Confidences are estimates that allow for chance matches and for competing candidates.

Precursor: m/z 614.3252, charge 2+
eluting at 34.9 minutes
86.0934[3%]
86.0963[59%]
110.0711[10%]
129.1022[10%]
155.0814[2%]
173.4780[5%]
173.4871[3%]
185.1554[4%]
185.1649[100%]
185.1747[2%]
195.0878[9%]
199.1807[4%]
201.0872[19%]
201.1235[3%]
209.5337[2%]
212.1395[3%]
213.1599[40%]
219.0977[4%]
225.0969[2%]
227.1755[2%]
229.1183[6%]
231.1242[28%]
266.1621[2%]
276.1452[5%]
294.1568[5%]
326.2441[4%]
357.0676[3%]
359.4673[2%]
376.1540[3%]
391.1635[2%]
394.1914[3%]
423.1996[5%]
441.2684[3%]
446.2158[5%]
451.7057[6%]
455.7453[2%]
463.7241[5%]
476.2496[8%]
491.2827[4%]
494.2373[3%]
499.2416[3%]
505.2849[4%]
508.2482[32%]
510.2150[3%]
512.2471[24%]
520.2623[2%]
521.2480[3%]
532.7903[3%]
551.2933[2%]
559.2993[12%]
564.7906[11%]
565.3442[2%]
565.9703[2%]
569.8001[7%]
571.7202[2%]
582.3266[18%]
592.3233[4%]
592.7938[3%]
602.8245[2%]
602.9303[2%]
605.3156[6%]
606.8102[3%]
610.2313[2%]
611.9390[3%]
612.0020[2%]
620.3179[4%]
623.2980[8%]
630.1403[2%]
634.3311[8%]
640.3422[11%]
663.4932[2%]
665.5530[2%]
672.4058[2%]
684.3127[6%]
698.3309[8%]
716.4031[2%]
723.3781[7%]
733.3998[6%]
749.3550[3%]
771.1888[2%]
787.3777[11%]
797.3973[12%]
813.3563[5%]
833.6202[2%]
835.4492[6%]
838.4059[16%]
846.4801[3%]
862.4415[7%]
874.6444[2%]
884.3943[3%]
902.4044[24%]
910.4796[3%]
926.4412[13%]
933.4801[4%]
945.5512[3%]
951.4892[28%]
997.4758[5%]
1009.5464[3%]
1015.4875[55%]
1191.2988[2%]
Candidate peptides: {"VILDM[Oxidation]KHGVEA": "99%"}
Formula: C53H90N14O17S; Calculated monoisotopic mass: 1226.6329 Da; Precursor error: +2.4 ppm; Intensity explained: 71%; From protein: Transmembrane emp24 domain-containing protein 10 (TMED10, P49755); Protein's organism: Homo sapiens
Explained peaks:
86.0963: L/I immonium
110.0711: H immonium
185.1649: a2
195.0878: int. HG
199.1807: int. IL-CO
201.0872: y2-H2O
201.1235: int. LD-CO
213.1599: b2
219.0977: y2
227.1755: int. IL
229.1183: int. LD
266.1621: int. KH
294.1568: int. HGV
326.2441: b3
376.1540: int. LDM[Oxidation]
391.1635: int. DM[Oxidation]K
394.1914: y7++
423.1996: int. HGVE
441.2684: b4
451.7057: y8++
455.7453: b8++
476.2496: y9-CH4SO++
494.2373: y5-H2O
499.2416: y9-H2O++
508.2482: y9++
512.2471: y5
532.7903: y10-CH4SO++
564.7906: y10++
569.8001: b10++
582.3266: parent-CH4SO++
605.3156: parent-H2O++
640.3422: y6
716.4031: b6
723.3781: y7-CH4SO
787.3777: y7
835.4492: b7-H2O
838.4059: y8-CH4SO
846.4801: b8-CH4SO
884.3943: y8-H2O
902.4044: y8
910.4796: b8
945.5512: b9-CH4SO
951.4892: y9-CH4SO
997.4758: y9-H2O
1009.5464: b9
1015.4875: y9

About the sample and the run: Derived from Homo sapiens. Sample details: run type: fraction series; strain: SK-N-MC expressing HLA-A*02:01; material: cells; health: Ewing sarcoma; treatment: interferon gamma; dose: 100 IU/mL; time: 24 h; extract: HLA class I peptides (bb7.2 immunoprecipitation); fraction: 7. The analysis was done without digesting the sample with a protease. Instrument: Orbitrap Fusion, HCD.